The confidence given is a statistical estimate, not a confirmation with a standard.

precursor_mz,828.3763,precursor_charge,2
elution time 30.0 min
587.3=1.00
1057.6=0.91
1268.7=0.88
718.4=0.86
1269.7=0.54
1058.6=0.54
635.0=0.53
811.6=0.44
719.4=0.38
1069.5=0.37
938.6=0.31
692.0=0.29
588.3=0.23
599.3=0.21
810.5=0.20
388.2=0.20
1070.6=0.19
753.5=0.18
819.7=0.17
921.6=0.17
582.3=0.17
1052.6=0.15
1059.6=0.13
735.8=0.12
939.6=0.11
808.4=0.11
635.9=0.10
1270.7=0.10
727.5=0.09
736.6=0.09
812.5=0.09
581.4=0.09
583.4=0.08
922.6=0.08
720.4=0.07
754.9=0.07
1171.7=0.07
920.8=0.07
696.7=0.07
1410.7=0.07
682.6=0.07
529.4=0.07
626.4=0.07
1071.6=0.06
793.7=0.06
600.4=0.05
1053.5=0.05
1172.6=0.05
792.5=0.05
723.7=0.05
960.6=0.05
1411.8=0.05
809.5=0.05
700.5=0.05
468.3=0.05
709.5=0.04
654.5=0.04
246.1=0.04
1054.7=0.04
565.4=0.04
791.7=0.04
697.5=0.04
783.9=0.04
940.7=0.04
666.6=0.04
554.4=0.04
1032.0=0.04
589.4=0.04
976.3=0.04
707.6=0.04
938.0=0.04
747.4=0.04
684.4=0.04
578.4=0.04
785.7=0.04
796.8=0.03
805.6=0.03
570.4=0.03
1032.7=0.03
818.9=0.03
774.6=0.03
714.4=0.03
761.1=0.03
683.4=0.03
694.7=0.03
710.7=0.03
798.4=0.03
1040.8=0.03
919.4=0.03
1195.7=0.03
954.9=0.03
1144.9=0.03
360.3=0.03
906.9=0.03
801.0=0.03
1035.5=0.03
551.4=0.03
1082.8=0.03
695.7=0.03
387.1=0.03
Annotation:
y5 587.3
y6 +M 718.4
y8 +EI 960.6
y9 +P 1057.6
y11 +PN 1268.7
y11++ 635.0
y12++ +N 692.0
y13++ +A 727.5
b4 388.2
b6 +PN 599.3
b9 +PEI 938.6
b10 +M 1069.5
b13 +PED 1410.7
y5-NH3 570.4
b5-NH3 468.3
b6-H2O 581.4
b6-NH3 582.3
b8-NH3 808.4
b10-NH3 1052.6
parent-H2O++ 819.7
b6-NH3 iso1 583.4
y5 iso1 588.3
b6 iso1 600.4
y6 iso1 719.4
b8-NH3 iso1 809.5
b9 iso1 939.6
b10-NH3 iso1 1053.5
y9 iso1 1058.6
b10 iso1 1070.6
y11 iso1 1269.7
b13 iso1 1411.8
Best match: AMANPNPEIMPEDAR
Estimated confidence: 99%
Precursor mass error: -3.8 ppm; Cleavages seen: 8 of 14; Neutral mass: 1654.738 Da; Peptide ends: one end was not made by the enzyme

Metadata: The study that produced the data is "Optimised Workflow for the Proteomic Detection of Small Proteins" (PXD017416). Species: Bacillus subtilis subsp. subtilis str. 168. Recorded for this sample: strain: 168 trp+; material: cells (intracellular proteins); extract: Arg-C digest; method: LTQ Orbitrap Elite, CID. Acquired with CID fragmentation. Fragment m/z values are accurate only to about 0.5.